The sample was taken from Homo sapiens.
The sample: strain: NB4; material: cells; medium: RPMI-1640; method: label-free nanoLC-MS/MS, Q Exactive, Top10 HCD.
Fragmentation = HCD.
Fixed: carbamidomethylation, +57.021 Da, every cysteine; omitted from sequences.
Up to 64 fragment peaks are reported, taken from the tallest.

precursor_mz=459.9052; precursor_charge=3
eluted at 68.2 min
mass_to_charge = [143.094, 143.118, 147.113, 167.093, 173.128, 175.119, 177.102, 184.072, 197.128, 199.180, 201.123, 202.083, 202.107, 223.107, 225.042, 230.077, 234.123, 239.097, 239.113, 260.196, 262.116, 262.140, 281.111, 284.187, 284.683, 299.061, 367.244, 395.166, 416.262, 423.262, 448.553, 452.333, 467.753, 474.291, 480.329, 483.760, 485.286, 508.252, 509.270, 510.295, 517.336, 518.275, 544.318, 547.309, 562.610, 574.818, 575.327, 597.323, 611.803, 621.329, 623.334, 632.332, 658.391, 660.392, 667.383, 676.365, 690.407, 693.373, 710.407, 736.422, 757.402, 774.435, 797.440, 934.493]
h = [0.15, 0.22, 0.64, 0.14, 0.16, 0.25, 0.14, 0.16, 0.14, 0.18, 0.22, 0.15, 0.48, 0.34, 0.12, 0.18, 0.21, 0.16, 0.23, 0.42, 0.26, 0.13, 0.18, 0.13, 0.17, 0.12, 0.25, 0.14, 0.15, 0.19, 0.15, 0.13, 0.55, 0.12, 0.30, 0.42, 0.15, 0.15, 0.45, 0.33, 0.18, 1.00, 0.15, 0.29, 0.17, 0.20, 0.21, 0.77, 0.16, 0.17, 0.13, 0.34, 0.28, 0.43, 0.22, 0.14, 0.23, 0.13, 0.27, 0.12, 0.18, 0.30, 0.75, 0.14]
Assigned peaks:
518.275 → y9 2+
597.323 → y5
797.440 → y7
147.113 → y1
467.753 → y8 2+
509.270 → y9-H2O 2+
260.196 → y2
632.332 → y11 2+
510.295 → y4
710.407 → y6
239.113 → internal TH
201.123 → internal SL
574.818 → y10 2+
423.262 → y3
230.077 → b2
173.128 → internal SL-CO
202.083 → a2
934.493 → y8
Suggested sequence: NDLTHSLSSYLK
Probability: 99%
Lower-ranked matches: none found
Mods: none | Error: +0.1 ppm | Explained intensity: 43% | Bond coverage: 11 of 11 | From protein: Protein CMSS1 (CMSS1, Q9BQ75) | Residues: 126-137 | Species: Homo sapiens | Observed mass: 1376.694 Da